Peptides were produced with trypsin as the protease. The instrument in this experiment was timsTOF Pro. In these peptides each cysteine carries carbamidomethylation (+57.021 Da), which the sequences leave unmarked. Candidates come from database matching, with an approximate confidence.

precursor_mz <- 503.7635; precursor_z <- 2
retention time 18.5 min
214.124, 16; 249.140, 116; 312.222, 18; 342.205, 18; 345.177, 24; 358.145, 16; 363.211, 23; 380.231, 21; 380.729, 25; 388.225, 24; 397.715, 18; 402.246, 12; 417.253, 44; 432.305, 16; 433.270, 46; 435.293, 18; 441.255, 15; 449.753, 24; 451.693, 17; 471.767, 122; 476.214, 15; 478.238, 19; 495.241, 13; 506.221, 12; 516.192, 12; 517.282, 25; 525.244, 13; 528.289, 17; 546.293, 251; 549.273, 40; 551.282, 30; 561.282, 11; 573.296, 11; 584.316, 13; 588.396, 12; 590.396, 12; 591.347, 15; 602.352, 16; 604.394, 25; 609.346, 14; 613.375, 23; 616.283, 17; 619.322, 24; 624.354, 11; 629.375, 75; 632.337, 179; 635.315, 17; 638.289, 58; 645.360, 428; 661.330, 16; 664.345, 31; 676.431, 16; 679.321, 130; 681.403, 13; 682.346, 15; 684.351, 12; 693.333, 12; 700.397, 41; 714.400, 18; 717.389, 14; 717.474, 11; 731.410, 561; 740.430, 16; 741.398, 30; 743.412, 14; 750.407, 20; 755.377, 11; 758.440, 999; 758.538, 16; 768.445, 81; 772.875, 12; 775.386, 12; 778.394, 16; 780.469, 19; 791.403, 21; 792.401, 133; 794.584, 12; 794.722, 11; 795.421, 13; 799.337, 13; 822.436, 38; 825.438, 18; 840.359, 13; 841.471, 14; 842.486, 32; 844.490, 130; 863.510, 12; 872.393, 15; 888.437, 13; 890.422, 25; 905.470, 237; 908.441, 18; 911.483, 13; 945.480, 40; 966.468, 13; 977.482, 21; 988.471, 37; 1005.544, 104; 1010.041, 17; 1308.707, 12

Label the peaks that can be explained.
y(3) +LER (417.253) | y(4) +E (546.293) | y(5) +V (645.360) | y(6) +L (758.440) | y(7) +M[Oxidation] (905.470) | y(4)-H2O (528.289) | y(6)-H2O (740.430) | y(7)-NH3 (888.437) | prec-CH4SO 2+ (471.767) | internal-LVE (342.205)

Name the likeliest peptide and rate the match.
  TM[Oxidation]LVELER, 95%